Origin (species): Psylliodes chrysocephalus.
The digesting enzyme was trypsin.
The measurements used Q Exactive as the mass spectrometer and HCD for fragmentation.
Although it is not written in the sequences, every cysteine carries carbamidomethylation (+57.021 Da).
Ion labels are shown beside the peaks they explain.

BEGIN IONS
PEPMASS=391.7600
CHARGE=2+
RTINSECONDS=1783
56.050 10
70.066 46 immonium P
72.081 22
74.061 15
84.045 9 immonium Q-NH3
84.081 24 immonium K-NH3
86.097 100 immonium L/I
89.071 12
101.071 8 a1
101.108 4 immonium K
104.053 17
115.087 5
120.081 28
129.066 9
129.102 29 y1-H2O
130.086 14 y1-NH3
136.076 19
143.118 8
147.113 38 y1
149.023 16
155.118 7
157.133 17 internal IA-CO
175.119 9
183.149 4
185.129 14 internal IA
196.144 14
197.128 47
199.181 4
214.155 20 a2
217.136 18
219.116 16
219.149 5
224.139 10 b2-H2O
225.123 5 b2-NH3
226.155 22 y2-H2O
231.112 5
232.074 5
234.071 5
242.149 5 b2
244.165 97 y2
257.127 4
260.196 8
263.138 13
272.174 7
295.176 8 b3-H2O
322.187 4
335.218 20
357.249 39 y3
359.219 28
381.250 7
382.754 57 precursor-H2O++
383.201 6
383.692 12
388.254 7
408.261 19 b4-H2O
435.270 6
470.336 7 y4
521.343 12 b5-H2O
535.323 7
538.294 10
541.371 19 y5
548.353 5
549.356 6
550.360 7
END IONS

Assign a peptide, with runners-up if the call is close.
QIAILPK
ID confidence: 98%
Other possibilities: -